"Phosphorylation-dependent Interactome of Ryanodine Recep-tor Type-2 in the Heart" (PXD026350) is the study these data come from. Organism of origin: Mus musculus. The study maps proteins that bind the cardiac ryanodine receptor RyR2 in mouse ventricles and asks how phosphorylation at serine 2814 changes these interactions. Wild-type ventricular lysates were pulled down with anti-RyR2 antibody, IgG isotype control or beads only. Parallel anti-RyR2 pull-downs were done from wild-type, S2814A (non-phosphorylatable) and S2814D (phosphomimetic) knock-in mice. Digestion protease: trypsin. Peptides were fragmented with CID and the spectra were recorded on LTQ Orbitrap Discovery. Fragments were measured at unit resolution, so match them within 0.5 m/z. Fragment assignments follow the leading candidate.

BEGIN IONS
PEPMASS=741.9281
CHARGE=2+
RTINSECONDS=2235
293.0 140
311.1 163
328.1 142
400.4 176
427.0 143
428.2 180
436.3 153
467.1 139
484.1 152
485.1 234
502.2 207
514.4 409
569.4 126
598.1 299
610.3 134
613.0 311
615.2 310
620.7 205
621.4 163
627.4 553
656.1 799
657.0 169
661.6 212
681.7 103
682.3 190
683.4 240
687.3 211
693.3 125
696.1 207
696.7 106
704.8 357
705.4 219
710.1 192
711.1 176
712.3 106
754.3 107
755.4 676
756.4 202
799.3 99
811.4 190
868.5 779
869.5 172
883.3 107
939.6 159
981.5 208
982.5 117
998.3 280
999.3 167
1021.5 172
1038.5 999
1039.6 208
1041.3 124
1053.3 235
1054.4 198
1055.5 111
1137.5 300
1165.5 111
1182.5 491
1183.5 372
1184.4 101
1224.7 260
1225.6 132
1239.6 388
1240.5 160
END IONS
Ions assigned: b3-H2O at 328.1 | b4-NH3 at 428.2 | b5-H2O at 484.1 | b5-NH3 at 485.1 | b5 at 502.2 | y4 at 514.4 | y10²⁺ at 569.4 | y5-NH3 at 610.3 | y11²⁺ at 613.0 | b6 at 615.2 | y5 at 627.4 | y6 at 755.4 | y6 isotope at 756.4 | y7 at 868.5 | y7 isotope at 869.5 | y8 at 981.5 | y8 isotope at 982.5 | y9-NH3 at 1021.5 | y9 at 1038.5 | y9 isotope at 1039.6 | y10 at 1137.5 | y11 at 1224.7 | y11 isotope at 1225.6 | b11 at 1239.6 | b11 isotope at 1240.5
Suggested sequence: [+57.0215]-NSSVGLIQLNRPK [strong]
PTMs: carbamidomethylation on the N-terminus | Formula: C63H111N21O20 | Monoisotopic mass: 1481.8314 Da | Precursor error: +6.9 ppm | Intensity explained: 49% | Bonds covered: 9 of 12